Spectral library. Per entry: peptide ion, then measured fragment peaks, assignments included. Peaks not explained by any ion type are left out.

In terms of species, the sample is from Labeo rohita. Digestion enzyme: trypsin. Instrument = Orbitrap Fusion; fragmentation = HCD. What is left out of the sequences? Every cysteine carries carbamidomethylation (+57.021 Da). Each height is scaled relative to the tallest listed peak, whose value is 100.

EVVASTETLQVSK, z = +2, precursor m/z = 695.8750
101.070[25] [imm. Q]
129.101[64] [y1-H2O]
147.112[27] [y1]
201.122[100] [a2]
211.106[21] [b2-H2O]
229.117[85] [b2]
234.144[28] [y2]
258.143[13] [internal VAS]
310.175[44] [b3-H2O]
328.185[27] [b3]
333.211[13] [y3]
461.270[18] [y4]
574.349[17] [y5]
675.400[23] [y6]
804.432[32] [y7]
905.485[37] [y8]
992.516[87] [y9]
1063.553[87] [y10]
1162.617[32] [y11]
Posterior probability: 0.99

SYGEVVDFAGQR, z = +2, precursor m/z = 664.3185
101.070[15] [imm. Q]
102.054[10] [imm. E]
120.080[78] [imm. F]
136.074[100] [imm. Y]
175.117[33] [y1]
223.105[96] [a2]
251.099[23] [b2]
286.137[17] [internal GEV]
308.121[26] [b3]
578.303[35] [y5]
693.324[45] [y6]
792.391[70] [y7]
891.451[39] [y8]
1077.516[63] [y10]
Posterior probability: 0.99